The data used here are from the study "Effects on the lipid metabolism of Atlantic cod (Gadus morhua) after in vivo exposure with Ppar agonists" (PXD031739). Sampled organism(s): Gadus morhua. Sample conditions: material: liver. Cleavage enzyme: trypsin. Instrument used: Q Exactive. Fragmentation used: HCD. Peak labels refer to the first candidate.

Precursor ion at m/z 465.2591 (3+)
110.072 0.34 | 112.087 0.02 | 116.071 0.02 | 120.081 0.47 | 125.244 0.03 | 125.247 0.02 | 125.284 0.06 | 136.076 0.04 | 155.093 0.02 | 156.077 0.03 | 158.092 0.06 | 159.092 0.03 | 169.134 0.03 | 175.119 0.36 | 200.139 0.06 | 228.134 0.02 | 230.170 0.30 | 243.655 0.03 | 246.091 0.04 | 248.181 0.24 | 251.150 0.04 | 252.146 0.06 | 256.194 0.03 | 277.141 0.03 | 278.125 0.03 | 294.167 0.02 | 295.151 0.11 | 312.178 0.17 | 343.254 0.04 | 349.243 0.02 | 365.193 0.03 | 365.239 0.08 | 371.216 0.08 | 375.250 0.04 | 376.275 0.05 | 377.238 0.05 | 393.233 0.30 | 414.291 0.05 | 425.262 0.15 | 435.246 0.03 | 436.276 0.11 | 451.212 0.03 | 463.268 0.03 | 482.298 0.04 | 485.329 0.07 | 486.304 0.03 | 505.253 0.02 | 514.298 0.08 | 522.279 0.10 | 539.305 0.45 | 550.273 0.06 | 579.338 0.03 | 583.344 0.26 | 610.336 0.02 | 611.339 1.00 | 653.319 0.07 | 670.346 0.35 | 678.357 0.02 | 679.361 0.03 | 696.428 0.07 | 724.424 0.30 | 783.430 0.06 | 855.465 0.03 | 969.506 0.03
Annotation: 175.119: y(1) +R | 312.178: y(2) +H | 425.262: y(3) +L | 539.305: y(4) +N | 670.346: y(5) +M | 783.430: y(6) +L | 393.233: b(1) +[TMT6plex]-Y | 611.339: b(3) +AF | 724.424: b(4) +L | 855.465: b(5) +M | 969.506: b(6) +N | 158.092: y(1)-NH3 | 294.167: y(2)-H2O | 295.151: y(2)-NH3 | 522.279: y(4)-NH3 | 653.319: y(5)-NH3 | 365.239: a(1) | 436.276: a(2) | 583.344: a(3) | 696.428: a(4) | 200.139: internal-NL-CO | 228.134: internal-NL | 246.091: internal-MN | 251.150: internal-LH | 365.193: internal-NLH | 110.072: imm(H) | 112.087: imm(R-NH3) | 120.081: imm(F) | 136.076: imm(Y) | 230.170: cleaved tag
Peptide candidates:
1) [TMT6plex]-YAFLMNLHR, confident, 99%
PTMs: a TMT 6/10/11-plex tag on the N-terminus
Calculated mass: 1392.7539 Da
Precursor mass error: +1.1 ppm
Share of listed intensity explained: 78%
Backbone bonds with an ion: 7 of 8
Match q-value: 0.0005
Precursor neutral mass: 1392.755 Da